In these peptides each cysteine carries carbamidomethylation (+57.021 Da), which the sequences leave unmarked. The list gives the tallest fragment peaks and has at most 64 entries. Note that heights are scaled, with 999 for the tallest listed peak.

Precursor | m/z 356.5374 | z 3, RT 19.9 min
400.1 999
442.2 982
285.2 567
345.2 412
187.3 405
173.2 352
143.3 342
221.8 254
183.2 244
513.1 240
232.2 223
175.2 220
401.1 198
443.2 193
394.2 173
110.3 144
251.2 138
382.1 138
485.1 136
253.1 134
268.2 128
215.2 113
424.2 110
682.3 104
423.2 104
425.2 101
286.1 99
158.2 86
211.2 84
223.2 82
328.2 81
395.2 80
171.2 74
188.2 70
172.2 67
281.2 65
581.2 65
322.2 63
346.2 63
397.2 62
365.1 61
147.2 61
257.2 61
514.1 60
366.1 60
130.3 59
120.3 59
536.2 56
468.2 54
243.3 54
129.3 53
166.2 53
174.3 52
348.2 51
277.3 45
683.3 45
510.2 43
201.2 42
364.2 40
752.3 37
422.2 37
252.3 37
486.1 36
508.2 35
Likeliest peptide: FHDIIPLGR
Reliability: near certain, 99%
Modified residues: none
Elemental formula: C50H78N14O12
Theoretical neutral mass: 1066.5924 Da
Bond coverage: 7 of 8
Observed mass: 1066.590 Da
Order taken from the database: F1-H2
Assignments:
400.1 999 (b3+)
442.2 982 (y4+)
285.2 567 (b2+)
345.2 412 (y3+)
187.3 405 (unknown)
173.2 352 (y3++)
143.3 342 (b2++)
221.8 254 (y4++)
183.2 244 (unknown)
513.1 240 (b4+)
232.2 223 (y2+)
175.2 220 (y1+)
401.1 198 (b3+ M+1)
443.2 193 (y4+ M+1)
394.2 173 (unknown)
110.3 144 (unknown)
251.2 138 (unknown)
382.1 138 (b3-H2O+)
485.1 136 (unknown)
253.1 134 (unknown)
268.2 128 (unknown)
215.2 113 (unknown)
424.2 110 (unknown)
682.3 104 (unknown)
423.2 104 (unknown)
425.2 101 (unknown)
286.1 99 (unknown)
158.2 86 (unknown)
211.2 84 (unknown)
223.2 82 (unknown)
328.2 81 (y3-NH3+)
395.2 80 (unknown)
171.2 74 (unknown)
188.2 70 (unknown)
172.2 67 (unknown)
281.2 65 (unknown)
581.2 65 (unknown)
322.2 63 (unknown)
346.2 63 (unknown)
397.2 62 (unknown)
365.1 61 (unknown)
147.2 61 (unknown)
257.2 61 (unknown)
514.1 60 (b4+ M+1)
366.1 60 (unknown)
130.3 59 (unknown)
120.3 59 (unknown)
536.2 56 (unknown)
468.2 54 (unknown)
243.3 54 (unknown)
129.3 53 (unknown)
166.2 53 (unknown)
174.3 52 (unknown)
348.2 51 (unknown)
277.3 45 (unknown)
683.3 45 (unknown)
510.2 43 (unknown)
201.2 42 (unknown)
364.2 40 (unknown)
752.3 37 (unknown)
422.2 37 (unknown)
252.3 37 (unknown)
486.1 36 (unknown)
508.2 35 (unknown)

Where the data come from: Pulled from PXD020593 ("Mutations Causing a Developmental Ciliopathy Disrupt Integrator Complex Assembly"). The study's record names Drosophila melanogaster and Homo sapiens. Sample conditions: strain: S2. Proteins were digested with trypsin. Mass spectrometer used: Orbitrap Fusion. The fragment scans are low resolution (about ±0.5 m/z).